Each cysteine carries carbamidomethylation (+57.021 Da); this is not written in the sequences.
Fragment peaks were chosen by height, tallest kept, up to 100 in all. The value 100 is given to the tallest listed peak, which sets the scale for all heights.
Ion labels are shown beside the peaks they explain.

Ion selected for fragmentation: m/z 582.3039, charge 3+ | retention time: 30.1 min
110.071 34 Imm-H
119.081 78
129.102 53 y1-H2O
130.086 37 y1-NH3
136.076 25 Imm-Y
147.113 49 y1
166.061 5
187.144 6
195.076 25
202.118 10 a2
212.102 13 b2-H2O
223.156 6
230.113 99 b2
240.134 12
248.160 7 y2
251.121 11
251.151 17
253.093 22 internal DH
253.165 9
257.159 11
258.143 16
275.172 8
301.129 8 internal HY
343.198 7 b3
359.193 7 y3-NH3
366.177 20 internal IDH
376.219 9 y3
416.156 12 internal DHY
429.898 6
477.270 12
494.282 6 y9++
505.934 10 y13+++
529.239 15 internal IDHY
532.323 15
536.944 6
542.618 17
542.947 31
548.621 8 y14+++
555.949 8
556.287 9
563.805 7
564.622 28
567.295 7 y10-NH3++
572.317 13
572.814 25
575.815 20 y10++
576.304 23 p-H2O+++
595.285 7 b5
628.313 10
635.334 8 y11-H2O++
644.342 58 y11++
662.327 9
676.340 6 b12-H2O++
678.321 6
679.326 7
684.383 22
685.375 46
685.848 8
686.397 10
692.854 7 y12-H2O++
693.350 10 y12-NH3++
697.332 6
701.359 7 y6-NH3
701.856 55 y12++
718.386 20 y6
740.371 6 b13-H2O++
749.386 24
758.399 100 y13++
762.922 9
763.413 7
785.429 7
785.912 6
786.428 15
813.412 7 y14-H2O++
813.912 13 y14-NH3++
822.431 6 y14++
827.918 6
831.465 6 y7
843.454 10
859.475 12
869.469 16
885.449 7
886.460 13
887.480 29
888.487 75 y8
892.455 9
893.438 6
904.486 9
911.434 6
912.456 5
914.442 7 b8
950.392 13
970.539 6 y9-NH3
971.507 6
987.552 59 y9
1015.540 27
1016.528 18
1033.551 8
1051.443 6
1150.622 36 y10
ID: TQIDHYVGIARDQTK (0.99)
Formula: C75H121N23O25
Calculated monoisotopic mass: 1743.8904 Da
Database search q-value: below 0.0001
Precursor neutral mass: 1743.890 Da
Stretches of unproven order: A10-D12

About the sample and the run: The study's record names Homo sapiens and Mus musculus. Mouse cerebellum lysed in 8 M urea, in-solution trypsin digestion, label-free nLC-ESI-MS/MS on Orbitrap Exploris 480; sacsin immunoprecipitation eluates from differentiated SH-SY5Y cells analysed on Q Exactive HF. Sample details: strain: C57BL/6; material: cerebellum; genotype: Sacs knockout; extract: whole tissue lysate (8 M urea); method: Orbitrap Exploris 480. The enzyme used for digestion was trypsin. Peptide fragmentation: HCD.